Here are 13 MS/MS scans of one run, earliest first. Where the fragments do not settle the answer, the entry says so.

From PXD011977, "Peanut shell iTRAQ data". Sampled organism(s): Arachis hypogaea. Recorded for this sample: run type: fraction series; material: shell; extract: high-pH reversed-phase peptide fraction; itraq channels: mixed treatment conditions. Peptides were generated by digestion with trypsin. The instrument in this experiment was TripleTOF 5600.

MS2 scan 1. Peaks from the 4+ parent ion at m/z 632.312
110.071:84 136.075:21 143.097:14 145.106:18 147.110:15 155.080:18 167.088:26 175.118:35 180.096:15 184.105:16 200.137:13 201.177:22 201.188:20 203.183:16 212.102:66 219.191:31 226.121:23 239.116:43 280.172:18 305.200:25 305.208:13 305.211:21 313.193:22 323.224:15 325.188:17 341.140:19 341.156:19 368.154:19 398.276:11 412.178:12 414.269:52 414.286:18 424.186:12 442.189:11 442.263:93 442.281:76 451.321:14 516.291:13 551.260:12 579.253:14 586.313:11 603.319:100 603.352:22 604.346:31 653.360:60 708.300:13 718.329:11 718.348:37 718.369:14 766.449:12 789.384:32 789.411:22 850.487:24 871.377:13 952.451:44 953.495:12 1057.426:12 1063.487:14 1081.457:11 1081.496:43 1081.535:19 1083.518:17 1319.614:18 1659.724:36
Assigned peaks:
- 110.07: imm. H
- 136.08: imm. Y
- 155.08: int PG
- 175.12: y1
- 212.10: int PN
- 239.12: int TH
- 305.21: cleaved tag
- 325.19: int PNI
- 368.15: int THE
- 414.27: a1
- 442.26: b1
- 516.29: y4
- 579.25: int PGADTH
- 603.32: y5
- 653.36: b3
- 718.35: y6
- 766.45: b4
- 789.38: y7
- 850.49: b5-NH3
- 952.45: y8
- 1063.49: y9-H2O
- 1081.50: y9
- 1319.61: y11
- 1659.72: y15
Likeliest peptide: [iTRAQ8plex]-HPNITPGADTHEYAN[Deamidated]SNLNR, confident, 98%
PTMs: an iTRAQ 8-plex tag on the N-terminus and deamidation on N15; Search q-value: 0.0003; Neutral mass: 2525.219 Da; Order not shown by the fragments: P2-N3, P6-D9, T10-H11, N17-N19

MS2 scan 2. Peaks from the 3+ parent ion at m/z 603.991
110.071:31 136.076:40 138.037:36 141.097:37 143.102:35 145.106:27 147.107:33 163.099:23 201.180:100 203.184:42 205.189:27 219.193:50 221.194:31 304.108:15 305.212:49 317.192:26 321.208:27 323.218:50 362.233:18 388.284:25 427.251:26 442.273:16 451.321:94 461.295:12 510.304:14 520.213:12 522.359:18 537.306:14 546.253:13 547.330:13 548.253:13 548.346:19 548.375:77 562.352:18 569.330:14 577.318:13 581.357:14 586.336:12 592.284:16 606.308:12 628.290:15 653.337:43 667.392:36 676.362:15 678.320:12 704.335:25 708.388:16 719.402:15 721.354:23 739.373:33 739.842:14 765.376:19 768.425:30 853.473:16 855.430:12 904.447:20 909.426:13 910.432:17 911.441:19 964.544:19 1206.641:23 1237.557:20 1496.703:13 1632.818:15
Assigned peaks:
- 305.21: cleaved tag
- 451.32: y1
- 537.31: b2
- 562.35: y2-H2O
- 667.39: y3
- 721.35: b4-H2O
- 739.37: b4
- 768.43: y4
- 909.43: b6-H2O
- 910.43: b6-H2O isotope
- 911.44: b6-H2O 2nd isotope
Likeliest peptide: [iTRAQ8plex]-TMDSTSLTSEK[iTRAQ8plex] as its M+2 isotope, confident, 98%
PTMs: an iTRAQ 8-plex tag on the N-terminus and an iTRAQ 8-plex tag on K11; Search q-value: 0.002; Neutral mass: 1808.951 Da (M+2 peak); Order not shown by the fragments: T1-M2, D3-S4, T5-L7, S9-E10

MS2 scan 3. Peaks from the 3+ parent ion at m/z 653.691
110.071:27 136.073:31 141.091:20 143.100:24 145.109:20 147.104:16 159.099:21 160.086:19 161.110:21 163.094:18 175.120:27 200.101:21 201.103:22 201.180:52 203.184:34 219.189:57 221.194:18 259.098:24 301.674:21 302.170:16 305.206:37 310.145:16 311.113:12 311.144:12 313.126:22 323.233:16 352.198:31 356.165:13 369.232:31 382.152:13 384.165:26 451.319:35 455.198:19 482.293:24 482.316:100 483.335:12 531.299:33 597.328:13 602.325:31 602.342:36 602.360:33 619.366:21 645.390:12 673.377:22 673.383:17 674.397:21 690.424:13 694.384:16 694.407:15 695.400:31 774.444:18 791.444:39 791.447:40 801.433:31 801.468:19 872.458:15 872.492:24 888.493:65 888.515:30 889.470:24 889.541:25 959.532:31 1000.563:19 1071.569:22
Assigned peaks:
- 175.12: y1
- 352.20: y3-NH3
- 369.23: y3
- 482.32: y4
- 531.30: b2
- 597.33: y5
- 602.34: b3
- 645.39: a4
- 673.38: b4
- 694.38: y6
- 791.44: y7
- 801.43: b5
- 872.49: b6
- 888.49: y8
- 959.53: y9
- 1071.57: b8
Likeliest peptide: [iTRAQ8plex]-PEAAQAQAPPPDLPPR, confident, 99%
PTMs: an iTRAQ 8-plex tag on the N-terminus; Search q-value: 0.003; Protein match: NADH dehydrogenase [ubiquinone] iron-sulfur protein 1, mitochondrial (Ahy_A03g011295, A0A445DQB8); Organism: Arachis hypogaea; Neutral mass: 1958.051 Da; Order not shown by the fragments: P1-E2

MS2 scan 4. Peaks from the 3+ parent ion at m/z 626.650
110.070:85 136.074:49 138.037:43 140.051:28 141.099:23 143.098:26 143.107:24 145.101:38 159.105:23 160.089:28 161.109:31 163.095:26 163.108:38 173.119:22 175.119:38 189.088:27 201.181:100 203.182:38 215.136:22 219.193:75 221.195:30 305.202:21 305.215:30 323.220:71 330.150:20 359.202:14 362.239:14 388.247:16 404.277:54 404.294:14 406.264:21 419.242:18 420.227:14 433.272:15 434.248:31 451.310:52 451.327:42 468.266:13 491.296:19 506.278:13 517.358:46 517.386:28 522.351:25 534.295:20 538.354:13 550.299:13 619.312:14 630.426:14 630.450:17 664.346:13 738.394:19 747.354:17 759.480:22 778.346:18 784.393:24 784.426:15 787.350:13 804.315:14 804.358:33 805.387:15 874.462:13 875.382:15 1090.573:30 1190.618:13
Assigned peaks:
- 175.12: y1
- 404.28: b1
- 517.36: b2
- 630.45: b3
- 759.48: b4
- 804.36: y7
- 875.38: y8
Likeliest peptide: [iTRAQ8plex]-VLLEEN[Deamidated]AGGEQEER, possible, 60% / [iTRAQ8plex]-VLLEENAGGEQEER as its M+1 isotope, unlikely, 5% / another sequence or form, unlikely, 35%
Neutral mass: 1876.928 Da

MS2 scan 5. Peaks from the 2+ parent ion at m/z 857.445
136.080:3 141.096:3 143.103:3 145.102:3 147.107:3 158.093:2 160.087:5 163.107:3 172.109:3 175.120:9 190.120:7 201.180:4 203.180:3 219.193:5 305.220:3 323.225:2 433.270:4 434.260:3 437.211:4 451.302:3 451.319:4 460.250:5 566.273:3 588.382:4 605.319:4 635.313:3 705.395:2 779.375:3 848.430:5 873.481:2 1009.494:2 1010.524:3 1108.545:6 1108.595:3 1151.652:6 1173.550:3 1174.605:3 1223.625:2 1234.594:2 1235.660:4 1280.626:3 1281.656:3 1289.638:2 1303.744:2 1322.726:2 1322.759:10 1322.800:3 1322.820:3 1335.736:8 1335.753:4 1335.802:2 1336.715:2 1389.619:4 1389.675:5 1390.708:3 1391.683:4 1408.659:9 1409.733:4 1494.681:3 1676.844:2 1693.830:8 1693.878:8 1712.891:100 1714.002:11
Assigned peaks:
- 158.09: y1-NH3
- 175.12: y1
- 433.27: b1
- 437.21: y3
- 605.32: b3
- 848.43: b6
- 1009.49: y9
- 1108.55: y10
- 1280.63: y12
Likeliest peptide: [iTRAQ8plex]-QGDVSGSLVEFDR as its M+1 isotope, likely, 70% / another sequence or form, unlikely, 30%
Neutral mass: 1712.875 Da (M+1 peak)

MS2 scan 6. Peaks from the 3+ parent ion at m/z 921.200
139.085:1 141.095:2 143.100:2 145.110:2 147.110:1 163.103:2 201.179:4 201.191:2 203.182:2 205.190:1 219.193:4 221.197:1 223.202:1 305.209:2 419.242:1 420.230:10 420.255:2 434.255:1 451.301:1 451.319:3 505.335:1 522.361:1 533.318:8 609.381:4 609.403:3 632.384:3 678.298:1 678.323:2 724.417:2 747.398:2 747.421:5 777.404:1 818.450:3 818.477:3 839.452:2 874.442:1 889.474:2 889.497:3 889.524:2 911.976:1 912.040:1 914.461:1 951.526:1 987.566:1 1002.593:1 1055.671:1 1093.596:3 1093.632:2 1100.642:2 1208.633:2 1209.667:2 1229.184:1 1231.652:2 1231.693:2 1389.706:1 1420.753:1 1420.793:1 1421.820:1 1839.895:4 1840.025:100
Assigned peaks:
- 434.26: b1
- 451.32: y1
- 678.32: b3
- 777.40: b4
- 874.44: b5
- 1055.67: y4
Likeliest peptide: [iTRAQ8plex]-EEDVPLIIIQHN[Deamidated]DGK[iTRAQ8plex]K[iTRAQ8plex], possible, 40% / [iTRAQ8plex]-EEDVPLIIIQHNDGK[iTRAQ8plex]K[iTRAQ8plex] as its M+1 isotope, unlikely, 15% / [iTRAQ8plex]-EEDVPLIIIQ[Deamidated]HNDGK[iTRAQ8plex]K[iTRAQ8plex], unlikely, 10% / another sequence or form, unlikely, 35%
Neutral mass: 2760.578 Da

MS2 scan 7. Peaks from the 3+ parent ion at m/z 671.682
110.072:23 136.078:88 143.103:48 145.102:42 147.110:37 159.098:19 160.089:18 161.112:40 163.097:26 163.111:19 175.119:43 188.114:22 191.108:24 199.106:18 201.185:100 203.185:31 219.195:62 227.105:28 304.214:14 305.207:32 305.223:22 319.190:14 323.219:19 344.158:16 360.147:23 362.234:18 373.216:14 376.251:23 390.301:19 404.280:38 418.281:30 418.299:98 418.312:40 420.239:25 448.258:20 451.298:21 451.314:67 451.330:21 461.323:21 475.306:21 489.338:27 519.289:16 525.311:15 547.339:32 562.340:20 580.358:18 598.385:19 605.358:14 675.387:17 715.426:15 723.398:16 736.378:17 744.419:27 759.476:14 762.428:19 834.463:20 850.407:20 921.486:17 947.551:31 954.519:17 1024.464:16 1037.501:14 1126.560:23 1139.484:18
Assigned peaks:
- 175.12: y1
- 390.30: a1
- 418.30: b1
- 448.26: y4
- 519.29: y5
- 547.34: b2
- 675.39: b3
- 744.42: b4-H2O
- 762.43: b4
- 1024.46: y10
Likeliest peptide: [iTRAQ8plex]-LEQSLNN[Deamidated]GEGFASSVR, likely, 70% / another sequence or form, unlikely, 30%
Neutral mass: 2012.024 Da

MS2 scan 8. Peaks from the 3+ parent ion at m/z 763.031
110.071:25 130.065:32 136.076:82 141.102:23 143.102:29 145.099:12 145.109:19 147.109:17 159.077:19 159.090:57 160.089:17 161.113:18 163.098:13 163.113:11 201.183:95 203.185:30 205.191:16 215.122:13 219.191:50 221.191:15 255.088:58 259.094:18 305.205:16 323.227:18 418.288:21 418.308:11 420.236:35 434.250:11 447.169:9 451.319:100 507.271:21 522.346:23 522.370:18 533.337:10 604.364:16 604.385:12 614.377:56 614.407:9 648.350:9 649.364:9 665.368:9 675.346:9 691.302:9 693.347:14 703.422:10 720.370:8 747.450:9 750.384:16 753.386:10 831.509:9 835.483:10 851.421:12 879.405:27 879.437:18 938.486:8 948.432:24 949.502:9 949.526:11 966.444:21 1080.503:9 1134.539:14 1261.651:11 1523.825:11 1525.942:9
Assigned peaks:
- 136.08: imm. Y
- 159.09: imm. W
- 420.24: b1
- 451.32: y1
- 507.27: b2
- 614.38: y2
- 665.37: a3
- 675.35: b3-H2O
- 693.35: b3
- 750.38: b4
- 851.42: a5
- 879.41: b5
- 948.43: b6-H2O
- 949.50: y5
- 966.44: b6
Likeliest peptide: [iTRAQ8plex]-N[Deamidated]SWGESWGEDGYYK[iTRAQ8plex], confident, 99%
PTMs: an iTRAQ 8-plex tag on the N-terminus, deamidation on N1 and an iTRAQ 8-plex tag on K14; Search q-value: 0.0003; Protein match: Cysteine proteinase (Ahy_B06g079858, A0A444YGD5); Organism: Arachis hypogaea; Neutral mass: 2286.071 Da; Order not shown by the fragments: W7-E9, D10-Y12

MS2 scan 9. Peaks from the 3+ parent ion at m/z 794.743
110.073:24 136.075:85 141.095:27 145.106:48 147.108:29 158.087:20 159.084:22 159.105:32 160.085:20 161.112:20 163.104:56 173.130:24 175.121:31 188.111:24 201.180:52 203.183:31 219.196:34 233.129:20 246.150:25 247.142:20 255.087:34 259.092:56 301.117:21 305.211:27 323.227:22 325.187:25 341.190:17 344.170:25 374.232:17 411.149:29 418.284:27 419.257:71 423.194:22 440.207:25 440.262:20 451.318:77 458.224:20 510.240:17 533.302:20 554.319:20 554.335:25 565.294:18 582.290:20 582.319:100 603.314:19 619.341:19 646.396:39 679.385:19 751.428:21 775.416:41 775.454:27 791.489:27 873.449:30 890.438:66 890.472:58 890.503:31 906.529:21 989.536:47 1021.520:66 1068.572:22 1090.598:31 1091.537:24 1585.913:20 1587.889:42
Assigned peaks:
- 136.08: imm. Y
- 175.12: y1
- 301.12: int NDA
- 325.19: int PLN
- 419.26: b1
- 533.30: y5
- 554.32: a2
- 565.29: b2-NH3
- 582.29: int PLNDAA
- 582.32: b2
- 646.40: y6
- 679.39: b3
- 775.42: y7
- 873.45: y8-NH3
- 890.47: y8
- 989.54: y9
- 1021.52: b6
- 1090.60: y10
Likeliest peptide: [iTRAQ8plex]-NYPLNDAAETVN[Deamidated]EIGSTIR, probable, 85% / another sequence or form, unlikely, 15%
PTMs: an iTRAQ 8-plex tag on the N-terminus and deamidation on N12; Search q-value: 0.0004; Neutral mass: 2381.207 Da; Order not shown by the fragments: L4-D6, A7-E9, G15-I18

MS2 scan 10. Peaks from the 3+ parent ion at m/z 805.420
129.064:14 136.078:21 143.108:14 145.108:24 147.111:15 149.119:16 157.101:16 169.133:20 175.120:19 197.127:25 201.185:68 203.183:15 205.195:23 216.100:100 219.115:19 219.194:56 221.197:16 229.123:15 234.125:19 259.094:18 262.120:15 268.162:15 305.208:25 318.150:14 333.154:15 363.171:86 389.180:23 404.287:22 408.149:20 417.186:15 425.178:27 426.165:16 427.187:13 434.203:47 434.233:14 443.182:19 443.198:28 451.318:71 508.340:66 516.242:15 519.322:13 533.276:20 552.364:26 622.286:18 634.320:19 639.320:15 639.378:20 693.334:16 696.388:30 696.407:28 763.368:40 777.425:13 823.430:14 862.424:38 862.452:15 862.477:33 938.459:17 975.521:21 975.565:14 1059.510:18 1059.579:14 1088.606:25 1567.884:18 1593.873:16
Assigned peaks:
- 216.10: b2
- 363.17: b3
- 417.19: b4-NH3
- 434.20: b4
- 451.32: y1
- 508.34: y2
- 516.24: b5-NH3
- 533.28: b5
- 639.38: y3
- 696.41: y4
- 777.43: y12++
Likeliest peptide: TNFAVPSGSNPVAIDFTGMGK[iTRAQ8plex], probable, 90%
PTMs: an iTRAQ 8-plex tag on K21; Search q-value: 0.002; Protein match: Beta-galactosidase (Ahy_A08g039298, A0A445BVV8); Organism: Arachis hypogaea; Neutral mass: 2413.238 Da; Order not shown by the fragments: T1-N2, P6-S9, N10-T17

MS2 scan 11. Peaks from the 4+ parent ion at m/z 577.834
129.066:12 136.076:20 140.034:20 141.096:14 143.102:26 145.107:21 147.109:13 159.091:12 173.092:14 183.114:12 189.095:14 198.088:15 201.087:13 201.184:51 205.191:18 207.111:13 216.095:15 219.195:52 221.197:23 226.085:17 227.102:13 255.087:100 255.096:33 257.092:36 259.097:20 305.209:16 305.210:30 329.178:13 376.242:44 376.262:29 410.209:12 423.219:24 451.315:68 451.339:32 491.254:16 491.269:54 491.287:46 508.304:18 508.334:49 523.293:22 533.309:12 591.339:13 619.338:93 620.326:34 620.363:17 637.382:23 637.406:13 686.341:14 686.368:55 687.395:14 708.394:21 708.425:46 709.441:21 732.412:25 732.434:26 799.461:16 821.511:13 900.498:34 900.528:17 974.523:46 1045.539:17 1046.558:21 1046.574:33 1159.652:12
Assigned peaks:
- 305.21: cleaved tag
- 329.18: int LNT
- 451.32: y1
- 491.27: b2
- 508.33: y2
- 591.34: a3
- 619.34: b3
- 620.36: y3-NH3
- 637.38: y3
- 708.43: y4
- 732.41: b4
- 821.51: y5
- 900.50: y14-NH3++
- 974.52: b6
- 1045.54: b7
Likeliest peptide: [iTRAQ8plex]-ADQIQNAILNTIAEGK[iTRAQ8plex] as its M+1 isotope, probable, 90% / [iTRAQ8plex]-ADQIQNAILN[Deamidated]TIAEGK[iTRAQ8plex], unlikely, 5%
PTMs: an iTRAQ 8-plex tag on the N-terminus and an iTRAQ 8-plex tag on K16; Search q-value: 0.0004; Neutral mass: 2307.307 Da (M+1 peak); Order not shown by the fragments: A1-D2, Q5-N6, I8-T11

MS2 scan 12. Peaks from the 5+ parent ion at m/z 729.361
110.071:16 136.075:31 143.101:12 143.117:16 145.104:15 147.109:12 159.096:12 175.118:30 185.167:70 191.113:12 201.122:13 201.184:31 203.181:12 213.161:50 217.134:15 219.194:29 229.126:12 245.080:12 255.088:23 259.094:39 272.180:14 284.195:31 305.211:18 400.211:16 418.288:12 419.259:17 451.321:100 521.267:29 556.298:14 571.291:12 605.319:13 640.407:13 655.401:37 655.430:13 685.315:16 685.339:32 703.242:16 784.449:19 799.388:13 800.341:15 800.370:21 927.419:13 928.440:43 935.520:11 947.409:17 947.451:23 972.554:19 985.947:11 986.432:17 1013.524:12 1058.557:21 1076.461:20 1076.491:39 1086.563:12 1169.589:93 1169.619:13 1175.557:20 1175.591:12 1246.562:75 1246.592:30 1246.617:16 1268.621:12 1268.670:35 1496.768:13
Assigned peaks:
- 110.07: imm. H
- 305.21: cleaved tag
- 400.21: b4++
- 419.26: b1
- 451.32: y1
- 521.27: b6++
- 655.40: y3
- 784.45: y4
- 799.39: b4
- 928.44: b5
- 985.95: b14++
- 1086.56: y7
- 1169.59: b7
- 1268.67: b8
- 1496.77: b10
Likeliest peptide: [iTRAQ8plex]-NHQDELQVIDDEDDLVMLEGNMEGFK[iTRAQ8plex] as its M+1 isotope, probable, 90%
PTMs: an iTRAQ 8-plex tag on the N-terminus and an iTRAQ 8-plex tag on K26; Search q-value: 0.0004; Neutral mass: 3641.769 Da (M+1 peak); Order not shown by the fragments: H2-D4, I9-D10, D11-D14, L15-E19, G20-M22, G24-F25

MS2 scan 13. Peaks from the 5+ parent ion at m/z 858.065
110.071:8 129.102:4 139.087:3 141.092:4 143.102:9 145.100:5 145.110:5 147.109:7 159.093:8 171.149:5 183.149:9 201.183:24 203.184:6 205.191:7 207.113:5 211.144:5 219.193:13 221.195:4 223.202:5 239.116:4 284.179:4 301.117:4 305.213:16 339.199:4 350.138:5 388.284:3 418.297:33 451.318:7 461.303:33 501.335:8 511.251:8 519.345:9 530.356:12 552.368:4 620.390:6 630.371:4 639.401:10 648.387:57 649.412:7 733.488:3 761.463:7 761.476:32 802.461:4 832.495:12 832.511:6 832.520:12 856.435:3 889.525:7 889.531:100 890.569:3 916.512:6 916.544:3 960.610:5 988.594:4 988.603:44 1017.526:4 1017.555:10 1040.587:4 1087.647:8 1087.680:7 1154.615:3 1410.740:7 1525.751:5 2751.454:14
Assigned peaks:
- 110.07: imm. H
- 159.09: imm. W
- 183.15: int PI-CO
- 211.14: int PI
- 239.12: int HT
- 301.12: int QGD
- 305.21: cleaved tag
- 350.14: int SFD
- 418.30: b1
- 451.32: y1
- 501.34: b2-H2O
- 511.25: int PIQGD
- 519.35: b2
- 552.37: y2
- 620.39: a3
- 630.37: b3-H2O
- 639.40: y3
- 648.39: b3
- 761.48: b4
- 802.46: y4
- 832.51: b5
- 856.44: y13++
- 889.53: b6
- 916.51: y5
- 960.61: a7
- 988.59: b7
- 1017.56: y6
- 1087.68: b8
- 1154.62: y7
- 1410.74: y11
- 1525.75: y12
- 2751.45: y20
Likeliest peptide: [iTRAQ8plex]-ITEIAGVVVSFDPK[iTRAQ8plex]PIQGDWN[Deamidated]GAGAHTNYSTK[iTRAQ8plex], probable, 95%
PTMs: an iTRAQ 8-plex tag on the N-terminus, an iTRAQ 8-plex tag on K14, deamidation on N21 and an iTRAQ 8-plex tag on K32; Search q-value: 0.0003; Neutral mass: 4285.289 Da; Order not shown by the fragments: V9-D12, P13-D19, G22-A25